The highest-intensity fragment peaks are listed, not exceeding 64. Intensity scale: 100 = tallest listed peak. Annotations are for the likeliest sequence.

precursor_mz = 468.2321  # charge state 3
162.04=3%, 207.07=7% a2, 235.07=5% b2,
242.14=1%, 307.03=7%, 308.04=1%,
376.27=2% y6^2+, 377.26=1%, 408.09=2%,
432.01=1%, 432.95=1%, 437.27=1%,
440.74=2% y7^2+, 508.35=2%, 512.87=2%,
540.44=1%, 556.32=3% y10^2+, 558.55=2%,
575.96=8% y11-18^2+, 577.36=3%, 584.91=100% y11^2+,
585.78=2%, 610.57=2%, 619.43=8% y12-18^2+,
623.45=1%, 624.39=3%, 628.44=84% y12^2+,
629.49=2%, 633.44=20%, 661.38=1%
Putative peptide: FSGSGSEKDFTLK
Probability correct: 0.99
Lower-ranked matches: none close
Molecular formula: C62H95N15O22; Precursor error: -2.2 ppm; Cleavages seen: 5 of 12; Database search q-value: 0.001; Protein match: Ig-like domain-containing protein (ENSRNOG00000068499, A0A8I6AAM9); Species: Rattus norvegicus; Neutral mass: 1401.674 Da

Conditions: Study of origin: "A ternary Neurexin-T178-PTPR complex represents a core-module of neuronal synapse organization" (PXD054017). Organisms in this study: Mus musculus and Rattus norvegicus. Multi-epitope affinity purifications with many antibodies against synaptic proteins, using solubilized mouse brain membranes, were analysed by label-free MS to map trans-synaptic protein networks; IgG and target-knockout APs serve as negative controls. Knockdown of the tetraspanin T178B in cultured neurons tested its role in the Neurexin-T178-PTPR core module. Experimental condition: material: brain membrane fraction; treatment: affinity purification with anti-GRM4; method: Orbitrap Elite, CID top10. The proteins had been digested by trypsin. The experiment used CID for fragmentation. Low-resolution MS/MS; allow 0.5 m/z on fragment masses.